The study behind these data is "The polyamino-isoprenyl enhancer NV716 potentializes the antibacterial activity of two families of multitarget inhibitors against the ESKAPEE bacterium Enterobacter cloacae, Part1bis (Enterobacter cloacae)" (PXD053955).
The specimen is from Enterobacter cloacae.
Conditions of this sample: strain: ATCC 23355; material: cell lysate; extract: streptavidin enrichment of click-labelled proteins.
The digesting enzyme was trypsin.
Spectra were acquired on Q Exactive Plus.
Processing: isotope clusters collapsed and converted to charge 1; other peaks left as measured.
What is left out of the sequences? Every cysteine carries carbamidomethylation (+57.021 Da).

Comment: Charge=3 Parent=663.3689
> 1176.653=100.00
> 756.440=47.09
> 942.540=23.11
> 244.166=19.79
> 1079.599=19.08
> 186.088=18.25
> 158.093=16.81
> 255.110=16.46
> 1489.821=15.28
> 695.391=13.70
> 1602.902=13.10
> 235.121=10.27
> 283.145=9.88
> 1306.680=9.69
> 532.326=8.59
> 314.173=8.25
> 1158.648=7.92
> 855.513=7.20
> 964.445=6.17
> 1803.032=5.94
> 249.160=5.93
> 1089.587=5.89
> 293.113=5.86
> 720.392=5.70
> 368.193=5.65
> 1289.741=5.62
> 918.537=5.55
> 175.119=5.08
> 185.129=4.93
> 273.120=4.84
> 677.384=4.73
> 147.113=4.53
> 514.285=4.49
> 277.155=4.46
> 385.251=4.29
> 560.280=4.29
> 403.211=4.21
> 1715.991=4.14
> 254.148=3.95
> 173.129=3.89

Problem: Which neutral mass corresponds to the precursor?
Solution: The expression (m/z − 1.00728) × 3 evaluates to 1987.085 Da.

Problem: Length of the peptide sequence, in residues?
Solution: 19 residues long.

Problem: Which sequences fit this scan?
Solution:
1. NASLLAEIPHSVPAVTVNR, probability 0.99

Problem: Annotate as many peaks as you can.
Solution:
a2	158.093
y1	175.119
int. LA	185.129
b2	186.088
int. PH	235.121
b3-H2O	255.110
b3	273.120
int. LAE	314.173
b4-H2O	368.193
y7	756.440
y8	855.513
y9	942.540
y10	1079.599
y11-H2O	1158.648
y11	1176.653
y12	1289.741
y14	1489.821
y15	1602.902
y16	1715.991
y17	1803.032

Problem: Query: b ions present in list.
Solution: b2 and b3.

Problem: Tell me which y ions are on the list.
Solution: y1, y7, y8, y9, y10, y11, y12, y14, y15, y16 and y17.

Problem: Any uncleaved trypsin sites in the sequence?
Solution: The peptide contains none.